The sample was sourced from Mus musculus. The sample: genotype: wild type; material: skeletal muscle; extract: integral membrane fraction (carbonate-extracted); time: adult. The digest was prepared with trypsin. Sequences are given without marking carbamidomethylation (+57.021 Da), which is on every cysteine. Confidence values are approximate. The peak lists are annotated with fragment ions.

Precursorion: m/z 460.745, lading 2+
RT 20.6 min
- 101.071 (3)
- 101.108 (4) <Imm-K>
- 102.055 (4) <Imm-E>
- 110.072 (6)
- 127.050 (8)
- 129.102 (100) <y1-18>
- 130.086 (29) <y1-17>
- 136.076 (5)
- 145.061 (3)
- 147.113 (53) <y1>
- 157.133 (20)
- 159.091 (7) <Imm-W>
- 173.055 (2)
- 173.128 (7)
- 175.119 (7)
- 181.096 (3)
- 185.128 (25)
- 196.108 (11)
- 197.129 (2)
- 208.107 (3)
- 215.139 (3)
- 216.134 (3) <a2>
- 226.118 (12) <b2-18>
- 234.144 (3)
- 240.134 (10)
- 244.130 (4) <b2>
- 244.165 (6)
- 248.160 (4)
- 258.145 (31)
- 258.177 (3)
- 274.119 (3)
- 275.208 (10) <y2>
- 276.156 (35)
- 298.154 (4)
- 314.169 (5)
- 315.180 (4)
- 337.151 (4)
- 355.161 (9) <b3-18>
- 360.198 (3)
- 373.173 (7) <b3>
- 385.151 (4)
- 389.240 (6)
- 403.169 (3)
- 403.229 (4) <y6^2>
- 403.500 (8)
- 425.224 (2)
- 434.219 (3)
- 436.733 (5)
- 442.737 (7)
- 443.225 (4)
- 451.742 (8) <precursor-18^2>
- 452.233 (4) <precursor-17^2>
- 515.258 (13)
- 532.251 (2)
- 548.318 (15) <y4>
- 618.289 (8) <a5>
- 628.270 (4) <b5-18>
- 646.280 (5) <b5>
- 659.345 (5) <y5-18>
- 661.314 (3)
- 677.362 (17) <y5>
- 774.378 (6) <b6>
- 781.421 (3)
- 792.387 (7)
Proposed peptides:
1. (fo)-SKESWKK (80%)
2. S(fo)KESWKK (10%)
The fragments leave the site open.